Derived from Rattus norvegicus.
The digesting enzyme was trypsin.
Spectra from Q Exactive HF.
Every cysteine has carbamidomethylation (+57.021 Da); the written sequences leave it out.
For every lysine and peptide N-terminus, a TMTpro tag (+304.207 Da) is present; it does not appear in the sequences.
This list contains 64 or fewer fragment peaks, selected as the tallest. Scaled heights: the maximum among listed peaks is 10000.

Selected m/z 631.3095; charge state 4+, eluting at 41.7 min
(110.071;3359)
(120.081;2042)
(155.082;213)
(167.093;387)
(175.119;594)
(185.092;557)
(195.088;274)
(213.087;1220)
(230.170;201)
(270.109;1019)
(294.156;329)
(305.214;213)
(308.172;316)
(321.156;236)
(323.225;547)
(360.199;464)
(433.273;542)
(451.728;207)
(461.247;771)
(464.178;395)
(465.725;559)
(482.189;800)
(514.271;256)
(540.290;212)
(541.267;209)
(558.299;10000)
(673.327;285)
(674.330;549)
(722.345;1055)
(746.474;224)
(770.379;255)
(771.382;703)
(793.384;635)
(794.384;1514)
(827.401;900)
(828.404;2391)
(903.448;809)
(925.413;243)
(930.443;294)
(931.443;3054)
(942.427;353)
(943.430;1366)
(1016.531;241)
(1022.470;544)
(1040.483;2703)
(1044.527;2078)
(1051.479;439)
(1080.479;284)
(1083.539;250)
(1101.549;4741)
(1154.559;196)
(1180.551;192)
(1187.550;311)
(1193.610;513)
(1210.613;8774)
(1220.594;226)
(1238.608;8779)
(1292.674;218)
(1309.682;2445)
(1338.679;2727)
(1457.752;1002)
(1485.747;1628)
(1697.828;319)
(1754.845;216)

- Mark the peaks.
  175.119 [y(1)]; 360.199 [y(3)]; 461.247 [y(4)]; 558.299 [y(5)]; 673.327 [y(6)]; 770.379 [y(7)]; 827.401 [y(8)]; 942.427 [y(9)]; 433.273 [b(1)]; 722.345 [b(3)]; 793.384 [b(4)]; 930.443 [b(5)]; 465.725 [b(5)^2]; 540.290 [y(5)-H2O]; 270.109 [int PDG]; 294.156 [int GHV]; 308.172 [int HLG]; 482.189 [int PDGPD]; 110.071 [Imm-H]; 120.081 [Imm-F]; 305.214 [whole tag]

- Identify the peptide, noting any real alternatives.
  QCEAHLGHVFPDGPDPTGQR
Assignment confidence: 99%

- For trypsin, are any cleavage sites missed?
  No.

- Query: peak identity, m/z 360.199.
  Ion y(3) is the peak at m/z 360.199: the last 3 residues (GQR), charge 1+.

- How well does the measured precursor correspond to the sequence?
  The m/z calculates to 631.3096, so the error is -0.2 ppm.